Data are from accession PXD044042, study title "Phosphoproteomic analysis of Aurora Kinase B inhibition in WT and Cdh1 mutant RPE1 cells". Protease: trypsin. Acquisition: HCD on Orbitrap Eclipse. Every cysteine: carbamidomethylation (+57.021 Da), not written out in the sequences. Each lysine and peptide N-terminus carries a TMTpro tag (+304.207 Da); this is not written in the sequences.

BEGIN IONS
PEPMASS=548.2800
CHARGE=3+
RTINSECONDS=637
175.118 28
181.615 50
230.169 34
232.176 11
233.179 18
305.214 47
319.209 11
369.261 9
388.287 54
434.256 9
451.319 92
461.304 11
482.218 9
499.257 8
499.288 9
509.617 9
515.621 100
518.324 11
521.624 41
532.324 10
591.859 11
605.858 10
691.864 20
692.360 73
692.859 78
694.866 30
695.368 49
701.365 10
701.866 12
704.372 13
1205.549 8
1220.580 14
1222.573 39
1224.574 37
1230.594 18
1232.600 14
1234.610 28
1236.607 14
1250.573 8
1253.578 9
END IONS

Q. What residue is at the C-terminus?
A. Arginine, R.

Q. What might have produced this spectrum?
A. {"KQES[Phospho]FCR": "98%"}

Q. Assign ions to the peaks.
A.
ion	m/z
y1 +R	175.118
y3 +FC	482.218
b1++ +K	369.261
b4-H3PO4++	532.324
b5-H3PO4++	605.858
parent-H3PO4+++	515.621
tag ion	305.214